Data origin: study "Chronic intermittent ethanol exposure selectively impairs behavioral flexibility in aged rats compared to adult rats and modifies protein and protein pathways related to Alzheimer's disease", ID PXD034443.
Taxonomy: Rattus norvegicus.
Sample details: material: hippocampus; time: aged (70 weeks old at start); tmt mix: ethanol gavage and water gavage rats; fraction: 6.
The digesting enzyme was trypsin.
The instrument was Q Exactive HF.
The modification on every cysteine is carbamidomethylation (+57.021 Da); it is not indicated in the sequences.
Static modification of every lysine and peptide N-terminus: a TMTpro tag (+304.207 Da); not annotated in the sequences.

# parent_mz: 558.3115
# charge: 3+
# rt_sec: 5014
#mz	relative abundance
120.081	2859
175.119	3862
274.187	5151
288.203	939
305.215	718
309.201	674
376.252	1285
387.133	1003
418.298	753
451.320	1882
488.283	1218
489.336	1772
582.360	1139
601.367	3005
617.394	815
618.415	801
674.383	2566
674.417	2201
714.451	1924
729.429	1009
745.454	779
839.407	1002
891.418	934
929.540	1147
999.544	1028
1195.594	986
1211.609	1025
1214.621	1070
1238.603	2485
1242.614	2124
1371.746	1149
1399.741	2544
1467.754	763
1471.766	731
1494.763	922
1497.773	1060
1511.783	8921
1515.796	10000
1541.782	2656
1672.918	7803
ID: LTVFPDGTLEVR + a sodium ion in place of a proton (+21.982 Da) (site open) (toss-up, 40%)
Neutral mass: 1671.913 Da
Peak identities: y1 (175.119); y2 (274.187); y6 (674.383); b1 (418.298); b3 (618.415); b6 (999.544); b10 (1399.741); y8-17 (891.418); y11-17 (1238.603); a10 (1371.746); prec (1672.918); imm(F) (120.081); tag ion (305.215)